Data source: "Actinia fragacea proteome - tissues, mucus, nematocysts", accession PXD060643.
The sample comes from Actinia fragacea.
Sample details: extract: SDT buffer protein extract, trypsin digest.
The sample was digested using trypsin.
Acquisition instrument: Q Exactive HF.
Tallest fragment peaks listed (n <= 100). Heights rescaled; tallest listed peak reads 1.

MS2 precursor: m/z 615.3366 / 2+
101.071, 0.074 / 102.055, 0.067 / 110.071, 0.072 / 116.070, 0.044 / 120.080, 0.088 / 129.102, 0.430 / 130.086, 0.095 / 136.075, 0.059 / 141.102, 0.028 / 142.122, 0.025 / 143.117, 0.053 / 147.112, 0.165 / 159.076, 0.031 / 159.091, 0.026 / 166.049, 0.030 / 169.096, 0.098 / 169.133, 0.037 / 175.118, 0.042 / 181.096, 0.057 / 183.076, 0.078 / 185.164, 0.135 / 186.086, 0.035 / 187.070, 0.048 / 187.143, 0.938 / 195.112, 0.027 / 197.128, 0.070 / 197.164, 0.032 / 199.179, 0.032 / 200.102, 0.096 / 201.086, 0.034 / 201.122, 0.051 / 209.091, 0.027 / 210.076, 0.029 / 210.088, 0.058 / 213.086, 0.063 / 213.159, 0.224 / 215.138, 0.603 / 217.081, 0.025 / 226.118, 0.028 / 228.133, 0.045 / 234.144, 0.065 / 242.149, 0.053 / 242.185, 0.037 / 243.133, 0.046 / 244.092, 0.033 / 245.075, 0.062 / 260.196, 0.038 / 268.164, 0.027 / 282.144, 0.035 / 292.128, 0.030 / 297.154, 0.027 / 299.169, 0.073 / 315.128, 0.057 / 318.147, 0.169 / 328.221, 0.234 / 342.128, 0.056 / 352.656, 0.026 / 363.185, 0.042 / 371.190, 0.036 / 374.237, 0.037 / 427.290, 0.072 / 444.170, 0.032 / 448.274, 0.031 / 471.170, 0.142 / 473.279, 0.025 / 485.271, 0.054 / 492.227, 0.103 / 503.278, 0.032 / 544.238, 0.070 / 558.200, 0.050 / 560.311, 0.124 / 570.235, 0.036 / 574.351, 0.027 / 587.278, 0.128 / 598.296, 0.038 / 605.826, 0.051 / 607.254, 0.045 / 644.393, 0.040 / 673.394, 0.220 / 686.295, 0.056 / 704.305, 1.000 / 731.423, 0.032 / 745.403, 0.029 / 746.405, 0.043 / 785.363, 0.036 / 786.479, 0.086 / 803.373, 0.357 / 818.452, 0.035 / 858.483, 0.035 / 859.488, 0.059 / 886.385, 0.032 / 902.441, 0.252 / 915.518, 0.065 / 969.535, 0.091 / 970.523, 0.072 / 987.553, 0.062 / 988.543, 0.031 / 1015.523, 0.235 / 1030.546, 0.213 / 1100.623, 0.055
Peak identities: 147.112 y1, 234.144 y2, 363.185 y3, 492.227 y4, 607.254 y5, 704.305 y6, 352.656 y6^2, 803.373 y7, 902.441 y8, 1015.523 y9, 215.138 b2, 328.221 b3, 427.290 b4, 129.102 y1-H2O, 130.086 y1-NH3, 686.295 y6-H2O, 785.363 y7-H2O, 197.128 b2-H2O, 187.143 a2, 185.164 int(IV-CO), 213.086 int(PD), 213.159 int(IV), 217.081 int(ES), 245.075 int(DE), 342.128 int(PDE), 471.170 int(PDEE), 558.200 int(PDEES), 102.055 imm. E
ID: TIIVVPDEESK
Estimated probability: 0.99
PTMs: none
Matched intensity: 59%
Protein: Band 4.1-like protein 1 (LOC116288924, A0A6P8HGD4)
Protein positions: 369-379
Observed mass: 1228.659 Da
Specificity: one end was not made by the enzyme
Stretches of unproven order: T1-I2